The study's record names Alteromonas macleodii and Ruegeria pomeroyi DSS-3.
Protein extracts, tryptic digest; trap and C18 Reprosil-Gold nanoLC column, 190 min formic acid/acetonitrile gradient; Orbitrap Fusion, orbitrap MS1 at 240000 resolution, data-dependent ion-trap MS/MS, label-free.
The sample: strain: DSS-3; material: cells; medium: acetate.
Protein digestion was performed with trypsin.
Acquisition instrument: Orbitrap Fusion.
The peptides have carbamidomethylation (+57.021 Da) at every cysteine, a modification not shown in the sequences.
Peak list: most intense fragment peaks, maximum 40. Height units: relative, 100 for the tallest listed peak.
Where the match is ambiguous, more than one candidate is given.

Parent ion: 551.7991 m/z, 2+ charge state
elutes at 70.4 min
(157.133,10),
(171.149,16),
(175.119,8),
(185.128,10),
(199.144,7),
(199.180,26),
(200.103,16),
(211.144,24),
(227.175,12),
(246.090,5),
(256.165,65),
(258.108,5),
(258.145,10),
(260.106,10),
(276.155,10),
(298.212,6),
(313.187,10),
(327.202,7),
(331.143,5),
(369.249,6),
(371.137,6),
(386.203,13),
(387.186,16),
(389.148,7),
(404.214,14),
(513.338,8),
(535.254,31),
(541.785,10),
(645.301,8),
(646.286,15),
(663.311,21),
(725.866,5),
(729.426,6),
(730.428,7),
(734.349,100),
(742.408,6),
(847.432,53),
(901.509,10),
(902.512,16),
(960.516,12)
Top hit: AALLAQMQEK
ID confidence: 99%
Molecular formula: C47H83N13O15S
Calculated mass: 1101.5852 Da
Precursor mass error: -1.4 ppm
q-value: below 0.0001
Precursor neutral mass: 1101.584 Da
Order not fixed by the main ion series: E9-K10
Peak labels: internal AL-CO at 157.133, internal AL at 185.128, internal LL-CO at 199.180, internal AQ at 200.103, internal LL at 227.175, b3+ at 256.165, internal QE at 258.108, y2-H2O+ at 258.145, internal QM at 260.106, y2+ at 276.155, internal ALL at 298.212, internal LAQ at 313.187, internal AQM at 331.143, b4+ at 369.249, internal MQE-H2O at 371.137, y3-H2O+ at 386.203, y3-NH3+ at 387.186, internal MQE at 389.148, y3+ at 404.214, y4+ at 535.254, y5-H2O+ at 645.301, y5-NH3+ at 646.286, y5+ at 663.311, y6+ at 734.349, y7+ at 847.432, y8+ at 960.516